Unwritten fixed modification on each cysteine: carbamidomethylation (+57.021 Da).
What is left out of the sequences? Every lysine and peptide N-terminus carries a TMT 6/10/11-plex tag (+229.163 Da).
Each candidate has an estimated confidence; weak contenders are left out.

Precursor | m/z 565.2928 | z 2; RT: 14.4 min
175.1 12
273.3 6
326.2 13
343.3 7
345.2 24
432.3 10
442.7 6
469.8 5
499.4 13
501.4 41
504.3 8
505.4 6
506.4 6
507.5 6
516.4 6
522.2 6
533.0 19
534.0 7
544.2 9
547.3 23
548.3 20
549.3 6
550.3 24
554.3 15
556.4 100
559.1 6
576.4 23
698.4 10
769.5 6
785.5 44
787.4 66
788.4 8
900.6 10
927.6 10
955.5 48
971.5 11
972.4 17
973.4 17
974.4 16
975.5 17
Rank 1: DSGSPNPAR, confident
Modified residues: only the fixed ones; Chemical formula: C43[13C]4H77N14[15N]O17; Monoisotopic mass: 1128.5726 Da; Mass error: -1.4 ppm; Cleavages seen: 5 of 8; Protein: Myc proto-oncogene protein (MYC, P01106); Stretches of unproven order: G3-S4, P5-N6, P7-A8
Fragment matches: [(175.1, "y1"), (326.2, "y3-NH3"), (343.3, "y3"), (345.2, "b1"), (432.3, "b2"), (554.3, "y5"), (556.4, "precursor-H2O++"), (576.4, "b4"), (698.4, "y7"), (769.5, "b6-H2O"), (785.5, "y8"), (787.4, "b6"), (788.4, "b6 isotope"), (955.5, "b8")]

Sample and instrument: Organism of origin: Homo sapiens. The protein sample was treated with trypsin for digestion. Instrument = Orbitrap Fusion Lumos; fragmentation = CID. MS2 resolution: low (0.5 m/z tolerance).